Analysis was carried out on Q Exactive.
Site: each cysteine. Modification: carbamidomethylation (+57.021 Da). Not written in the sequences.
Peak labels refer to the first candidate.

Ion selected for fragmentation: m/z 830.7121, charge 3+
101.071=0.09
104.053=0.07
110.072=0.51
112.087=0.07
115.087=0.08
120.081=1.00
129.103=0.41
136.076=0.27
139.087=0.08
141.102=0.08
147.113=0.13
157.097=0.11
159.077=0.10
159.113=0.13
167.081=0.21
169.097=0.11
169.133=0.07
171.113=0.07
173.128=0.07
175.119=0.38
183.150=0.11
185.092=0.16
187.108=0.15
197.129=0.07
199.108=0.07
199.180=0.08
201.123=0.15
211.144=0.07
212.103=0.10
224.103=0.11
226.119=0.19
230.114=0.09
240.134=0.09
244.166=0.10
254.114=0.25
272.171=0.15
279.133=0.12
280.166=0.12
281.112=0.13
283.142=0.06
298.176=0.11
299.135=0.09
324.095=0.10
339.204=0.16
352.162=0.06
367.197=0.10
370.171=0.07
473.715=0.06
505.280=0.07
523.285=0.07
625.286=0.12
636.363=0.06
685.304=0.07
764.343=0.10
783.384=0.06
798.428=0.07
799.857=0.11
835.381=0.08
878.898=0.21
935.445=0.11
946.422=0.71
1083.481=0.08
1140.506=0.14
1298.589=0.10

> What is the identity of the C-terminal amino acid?
R (arginine).

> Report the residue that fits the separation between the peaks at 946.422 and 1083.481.
The two peaks differ by 137.059; this matches histidine (H), residue mass 137.059.

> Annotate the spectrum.
175.12	y1 +R
625.29	y5
946.42	y8 +PSH
473.72	y8++
1083.48	y9 +H
1140.51	y10 +G
1298.59	y12 +SA
685.30	y13++ +A
764.34	y15++ +SA
799.86	y16++ +A
835.38	y17++ +A
878.90	y18++ +S
935.45	y19++ +L
157.10	b2 +VG
324.10	b3 +S(+79.97)
139.09	b2-H2O
226.12	b3-H3PO4
523.29	b6-H3PO4
636.36	b7-H3PO4
129.10	a2
159.08	internal SA
167.08	internal PS-H2O
173.13	internal SL-CO
185.09	internal PS
201.12	internal SL
212.10	internal SAA-H2O
230.11	internal SAA
280.17	internal PSL-H2O
298.18	internal PSL
104.05	immonium M
110.07	immonium H
112.09	immonium R-NH3

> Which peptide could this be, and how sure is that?
VGS(+79.97)PSLLSAASAASAGHPSHSTMMR, 95%

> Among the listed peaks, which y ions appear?
y1, y5, y8, y9, y10, y12, y13, y15, y16, y17, y18 and y19.

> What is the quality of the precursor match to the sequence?
The calculated m/z equals 830.7137; accordingly, the error equals -1.9 ppm.

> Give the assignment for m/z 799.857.
The peak at m/z 799.857 is the ion y16++, which here means the last 16 residues (ASAASAGHPSHSTMMR), charge 2+.

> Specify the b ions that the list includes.
b2 and b3.